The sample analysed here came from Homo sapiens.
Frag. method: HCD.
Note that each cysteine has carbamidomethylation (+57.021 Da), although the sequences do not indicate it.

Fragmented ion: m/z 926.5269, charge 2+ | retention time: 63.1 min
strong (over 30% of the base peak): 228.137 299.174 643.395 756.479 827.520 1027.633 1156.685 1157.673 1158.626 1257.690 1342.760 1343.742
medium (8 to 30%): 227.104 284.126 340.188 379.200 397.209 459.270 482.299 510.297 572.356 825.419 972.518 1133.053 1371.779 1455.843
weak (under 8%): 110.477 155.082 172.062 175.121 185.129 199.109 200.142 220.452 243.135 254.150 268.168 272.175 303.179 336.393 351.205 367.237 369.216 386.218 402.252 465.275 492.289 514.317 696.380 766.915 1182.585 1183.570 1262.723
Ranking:
* LGPELWETVALALGVQR 99%
PTMs: none
Formula: C85H138N22O24
Calculated monoisotopic mass: 1851.0254 Da
Mass error: +7.5 ppm
Backbone bonds with an ion: 13 of 16
Protein match: tRNA wybutosine-synthesizing protein 2 homolog (TRMT12, Q53H54)
Protein's organism: Homo sapiens
Precursor neutral mass: 1851.039 Da
Peak assignments: y12 1342.76; y11 1156.69; y10 1027.63; y8 827.52; y6 643.40; VQ internal 228.14; y7 756.48; b4 397.21; y5 572.36; y4 459.27; y13 1455.84; a5 482.30; b5 510.30; PEL internal 340.19; PE internal 227.10; GPE internal 284.13; b4-H2O 379.20; b7 825.42; b6 696.38; a4 369.22; b3 268.17; y1 175.12; y3 402.25; y2 303.18; b5-H2O 492.29; GP internal 155.08; AL internal 185.13; y10++ 514.32; EL internal 243.14; VQ-CO internal 200.14; PE-CO internal 199.11